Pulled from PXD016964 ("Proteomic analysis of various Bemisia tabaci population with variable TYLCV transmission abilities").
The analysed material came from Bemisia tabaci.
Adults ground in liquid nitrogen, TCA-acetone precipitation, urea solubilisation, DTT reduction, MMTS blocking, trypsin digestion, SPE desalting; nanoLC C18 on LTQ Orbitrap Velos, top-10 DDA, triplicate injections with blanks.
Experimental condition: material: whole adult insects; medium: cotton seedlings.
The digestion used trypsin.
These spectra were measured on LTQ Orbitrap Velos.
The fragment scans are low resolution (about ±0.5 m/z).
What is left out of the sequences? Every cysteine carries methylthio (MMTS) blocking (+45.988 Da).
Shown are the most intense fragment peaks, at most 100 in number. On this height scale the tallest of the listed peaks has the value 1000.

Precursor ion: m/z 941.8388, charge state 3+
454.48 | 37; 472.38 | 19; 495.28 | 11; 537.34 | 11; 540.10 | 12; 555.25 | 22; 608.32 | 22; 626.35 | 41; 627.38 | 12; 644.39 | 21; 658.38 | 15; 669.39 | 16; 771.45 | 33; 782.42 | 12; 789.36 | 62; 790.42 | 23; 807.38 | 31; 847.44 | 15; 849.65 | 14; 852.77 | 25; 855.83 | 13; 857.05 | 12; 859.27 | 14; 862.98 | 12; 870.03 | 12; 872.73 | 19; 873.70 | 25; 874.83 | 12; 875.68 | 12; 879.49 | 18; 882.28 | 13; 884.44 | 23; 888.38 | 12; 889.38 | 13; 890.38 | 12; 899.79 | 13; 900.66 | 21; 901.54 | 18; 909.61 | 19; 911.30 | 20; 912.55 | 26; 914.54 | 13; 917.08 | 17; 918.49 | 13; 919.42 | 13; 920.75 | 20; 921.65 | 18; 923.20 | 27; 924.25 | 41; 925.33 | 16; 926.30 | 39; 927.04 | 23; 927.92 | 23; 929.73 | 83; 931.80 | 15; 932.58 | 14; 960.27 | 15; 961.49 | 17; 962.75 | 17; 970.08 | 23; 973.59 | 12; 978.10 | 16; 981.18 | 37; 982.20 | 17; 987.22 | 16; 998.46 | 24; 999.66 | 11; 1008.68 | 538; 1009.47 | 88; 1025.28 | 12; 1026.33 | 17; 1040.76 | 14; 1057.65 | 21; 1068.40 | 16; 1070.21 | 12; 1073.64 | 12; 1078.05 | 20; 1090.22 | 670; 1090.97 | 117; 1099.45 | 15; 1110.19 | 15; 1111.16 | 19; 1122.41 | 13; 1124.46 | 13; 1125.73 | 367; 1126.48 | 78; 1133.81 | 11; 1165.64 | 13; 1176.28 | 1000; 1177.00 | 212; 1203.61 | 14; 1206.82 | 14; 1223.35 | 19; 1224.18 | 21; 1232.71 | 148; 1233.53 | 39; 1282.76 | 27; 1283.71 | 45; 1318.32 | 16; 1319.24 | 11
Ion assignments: y9 = 1057.65 | y14++ = 771.45 | y18++ = 1008.68 | y19++ +Y = 1090.22 | y20++ +A = 1125.73 | y21++ +T = 1176.28 | y22++ +I = 1232.71 | b7 = 644.39 | b8 +Y = 807.38 | b6-H2O = 555.25 | b7-H2O = 626.35 | b8-H2O = 789.36 | b7-H2O M+1 = 627.38 | b8-H2O M+1 = 790.42
Possible peptides:
1) GEATITAYPTIYSGVIQPIFSNPVRK at M+1 [90%]
Mods: none; Theoretical neutral mass: 2821.5014 Da; Explained intensity: 60%; From protein: CD109 antigen (BEMITA_LOCUS9753, A0A9P0CGB8); Location: 256-281; Measured neutral mass: 2822.495 Da (M+1 peak)